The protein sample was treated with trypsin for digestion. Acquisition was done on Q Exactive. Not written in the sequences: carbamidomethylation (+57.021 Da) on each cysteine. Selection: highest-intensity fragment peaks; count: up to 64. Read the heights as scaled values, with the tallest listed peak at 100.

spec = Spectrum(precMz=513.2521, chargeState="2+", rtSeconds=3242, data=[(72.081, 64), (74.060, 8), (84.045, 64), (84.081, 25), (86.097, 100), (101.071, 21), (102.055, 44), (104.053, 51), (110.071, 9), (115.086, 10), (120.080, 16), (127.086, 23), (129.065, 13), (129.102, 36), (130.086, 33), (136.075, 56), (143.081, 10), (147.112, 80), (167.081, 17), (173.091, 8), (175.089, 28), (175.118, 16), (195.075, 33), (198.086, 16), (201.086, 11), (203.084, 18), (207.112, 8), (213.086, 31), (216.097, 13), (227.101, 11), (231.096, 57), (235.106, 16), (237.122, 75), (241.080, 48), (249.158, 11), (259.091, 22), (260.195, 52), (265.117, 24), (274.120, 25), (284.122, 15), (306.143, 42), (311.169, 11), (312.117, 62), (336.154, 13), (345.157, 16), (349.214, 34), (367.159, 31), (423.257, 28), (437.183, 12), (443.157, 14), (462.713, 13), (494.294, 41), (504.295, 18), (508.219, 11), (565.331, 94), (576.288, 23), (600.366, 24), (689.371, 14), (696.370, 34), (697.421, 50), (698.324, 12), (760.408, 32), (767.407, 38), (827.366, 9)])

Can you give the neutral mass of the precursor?
It comes to 1024.490 Da, via (m/z − 1.00728) × 2.

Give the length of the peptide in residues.
9 amino acid residues.

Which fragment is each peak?
| m/z | ion |
|---|---|
| 147.112 | y1 +K |
| 260.195 | y2 +I |
| 423.257 | y3 +Y |
| 494.294 | y4 +A |
| 565.331 | y5 +A |
| 696.370 | y6 +M |
| 767.407 | y7 +A |
| 259.091 | b2 +EE |
| 129.102 | y1-18 |
| 130.086 | y1-17 |
| 241.080 | b2-18 |
| 312.117 | b3-18 |
| 443.157 | b4-18 |
| 102.055 | a1 |
| 231.096 | a2 |
| 115.086 | AA-28 internal |
| 143.081 | AA internal |
| 173.091 | EA-28 internal |
| 175.089 | AM-28 internal |
| 201.086 | EA internal |
| 203.084 | AM internal |
| 207.112 | AY-28 internal |
| 235.106 | AY internal |
| 274.120 | AMA internal |
| 306.143 | AAY internal |
| 345.157 | AMAA internal |
| 437.183 | MAAY internal |
| 84.045 | Imm-E-18 |
| 84.081 | Imm-K-17 |
| 86.097 | Imm-L/I |
| 104.053 | Imm-M |
| 136.075 | Imm-Y |

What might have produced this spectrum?
EEAMAAYIK, probability 99%

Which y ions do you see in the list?
y1, y2, y3, y4, y5, y6 and y7.